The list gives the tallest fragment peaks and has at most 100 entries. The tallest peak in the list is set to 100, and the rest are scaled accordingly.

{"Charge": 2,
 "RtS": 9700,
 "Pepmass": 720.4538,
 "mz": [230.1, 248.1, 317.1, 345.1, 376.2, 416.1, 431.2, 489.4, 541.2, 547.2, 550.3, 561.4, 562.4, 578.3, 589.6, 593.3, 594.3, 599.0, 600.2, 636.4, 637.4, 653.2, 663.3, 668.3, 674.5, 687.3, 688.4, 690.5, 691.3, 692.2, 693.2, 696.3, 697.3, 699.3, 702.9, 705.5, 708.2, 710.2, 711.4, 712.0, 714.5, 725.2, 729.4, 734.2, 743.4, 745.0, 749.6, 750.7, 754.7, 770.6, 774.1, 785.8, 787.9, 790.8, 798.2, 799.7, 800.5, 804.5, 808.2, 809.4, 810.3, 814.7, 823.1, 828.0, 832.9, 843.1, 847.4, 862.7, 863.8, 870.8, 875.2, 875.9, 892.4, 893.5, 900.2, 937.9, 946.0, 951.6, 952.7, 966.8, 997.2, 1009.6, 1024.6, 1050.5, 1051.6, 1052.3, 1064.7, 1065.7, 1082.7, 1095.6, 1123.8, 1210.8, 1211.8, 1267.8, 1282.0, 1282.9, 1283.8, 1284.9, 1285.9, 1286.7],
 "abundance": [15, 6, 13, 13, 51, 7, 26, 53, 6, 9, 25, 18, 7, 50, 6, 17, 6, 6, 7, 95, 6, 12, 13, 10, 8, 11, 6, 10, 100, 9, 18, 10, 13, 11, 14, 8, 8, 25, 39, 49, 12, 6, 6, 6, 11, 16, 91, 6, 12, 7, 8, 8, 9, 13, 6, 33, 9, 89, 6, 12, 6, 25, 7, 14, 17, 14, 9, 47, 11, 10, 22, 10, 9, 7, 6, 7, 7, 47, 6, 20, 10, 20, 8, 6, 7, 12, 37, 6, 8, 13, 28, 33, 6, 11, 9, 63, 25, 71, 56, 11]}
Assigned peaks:
317.1  b1
376.2  y1
431.2  b2
489.4  y2
550.3  a3
561.4  b3-NH3
578.3  b3
636.4  y3
637.4  y3 iso1
674.5  b4-NH3
691.3  b4
692.2  b4 iso1
711.4  precursor-H2O 2+
749.6  y4
750.7  y4 iso1
804.5  b5
862.7  y5
863.8  y5 iso1
951.6  b6
952.7  b6 iso1
1009.6  y6
1064.7  b7
1065.7  b7 iso1
1123.8  y7
Best hit: [TMT6plex]-SNFIIFLK[TMT6plex] (99%)
Mods: a TMT 6/10/11-plex tag on the N-terminus and a TMT 6/10/11-plex tag on K8 | Formula: C65[13C]8H116N12[15N]2O15 | Monoisotopic mass: 1438.8954 Da | Mass error: -1.6 ppm | Explained intensity: 46% | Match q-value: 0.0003

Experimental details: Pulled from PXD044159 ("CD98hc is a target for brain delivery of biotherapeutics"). The origin of the sample is Homo sapiens. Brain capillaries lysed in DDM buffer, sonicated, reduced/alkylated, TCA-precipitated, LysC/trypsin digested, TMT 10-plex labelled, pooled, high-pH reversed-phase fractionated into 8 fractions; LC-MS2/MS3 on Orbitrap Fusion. Digest: trypsin. The mass spectrometer used was Orbitrap Fusion, with CID as the fragmentation method. The fragment scans are low resolution (about ±0.5 m/z).